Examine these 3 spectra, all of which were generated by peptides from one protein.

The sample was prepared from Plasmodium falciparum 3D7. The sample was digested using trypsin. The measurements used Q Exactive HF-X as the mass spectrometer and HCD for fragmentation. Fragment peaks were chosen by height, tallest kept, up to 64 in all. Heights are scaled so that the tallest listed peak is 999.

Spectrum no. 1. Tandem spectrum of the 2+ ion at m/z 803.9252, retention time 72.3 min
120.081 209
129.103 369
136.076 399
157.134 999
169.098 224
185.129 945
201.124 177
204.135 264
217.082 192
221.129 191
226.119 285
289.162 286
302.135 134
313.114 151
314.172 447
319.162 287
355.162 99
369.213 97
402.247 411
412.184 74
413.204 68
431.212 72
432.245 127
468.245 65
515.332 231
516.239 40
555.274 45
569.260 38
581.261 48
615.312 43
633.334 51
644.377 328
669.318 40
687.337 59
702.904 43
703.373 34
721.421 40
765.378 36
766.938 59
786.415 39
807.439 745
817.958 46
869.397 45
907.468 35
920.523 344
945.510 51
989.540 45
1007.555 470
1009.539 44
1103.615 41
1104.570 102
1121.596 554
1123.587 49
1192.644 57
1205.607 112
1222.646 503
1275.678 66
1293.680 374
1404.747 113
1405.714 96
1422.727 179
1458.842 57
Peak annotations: Imm-Y (136.076), a2+ (157.134), b2+ (185.129), internal-SL (201.124), y2+ (289.162), internal-EAT (302.135), b3+ (314.172), y3+ (402.247), b5-H2O+ (468.245), y4+ (515.332), y5+ (644.377), b7-H2O+ (669.318), b7+ (687.337), y6+ (807.439), y7+ (920.523), y8-H2O+ (989.540), y8+ (1007.555), y9-NH3+ (1104.570), y9+ (1121.596), b11+ (1205.607), y10+ (1222.646), y11-H2O+ (1275.678), y11+ (1293.680), y12+ (1422.727)
Candidate: ALEATNSLYEIINR (prob. 99%)

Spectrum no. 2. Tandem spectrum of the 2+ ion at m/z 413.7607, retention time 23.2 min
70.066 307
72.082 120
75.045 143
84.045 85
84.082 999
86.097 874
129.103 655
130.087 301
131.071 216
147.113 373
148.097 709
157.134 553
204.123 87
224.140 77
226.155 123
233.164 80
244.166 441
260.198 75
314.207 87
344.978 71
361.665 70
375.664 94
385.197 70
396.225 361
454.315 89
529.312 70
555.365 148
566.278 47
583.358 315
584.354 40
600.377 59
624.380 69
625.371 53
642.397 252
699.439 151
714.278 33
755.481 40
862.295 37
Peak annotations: Imm-P (70.066), Imm-E-H2O (84.045), Imm-K-NH3 (84.082), Imm-L/I (86.097), y1-H2O+ (129.103), y1-NH3+ (130.087), y1+ (147.113), a2+ (157.134), y2-H2O+ (226.155), y2+ (244.166), b4+ (454.315), y4+ (529.312), a5+ (555.365), b5+ (583.358), y5-H2O+ (624.380), y5-NH3+ (625.371), y5+ (642.397), y6+ (755.481)
Candidate: ALLREPK (prob. 99%)

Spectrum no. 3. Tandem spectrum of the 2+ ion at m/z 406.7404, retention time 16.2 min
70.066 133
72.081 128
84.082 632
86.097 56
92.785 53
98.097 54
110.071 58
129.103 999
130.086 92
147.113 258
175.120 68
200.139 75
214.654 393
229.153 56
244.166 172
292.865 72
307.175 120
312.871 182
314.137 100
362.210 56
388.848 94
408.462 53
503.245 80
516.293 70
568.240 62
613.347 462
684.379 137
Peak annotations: Imm-P (70.066), Imm-K-NH3 (84.082), Imm-L/I (86.097), y1+ (175.120), b2+ (200.139), y5++ (307.175), y4+ (516.293), y5+ (613.347), y6+ (684.379)
Candidate: KAPNNLR (prob. 99%)

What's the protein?
Multidrug resistance protein 1 (PF3D7_0523000, Q7K6A5).

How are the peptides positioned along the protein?
ALEATNSLYEIINR (346-359), KAPNNLR (770-776), ALLREPK (1325-1331).

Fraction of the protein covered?
28 of the 1419 residues, or 2%.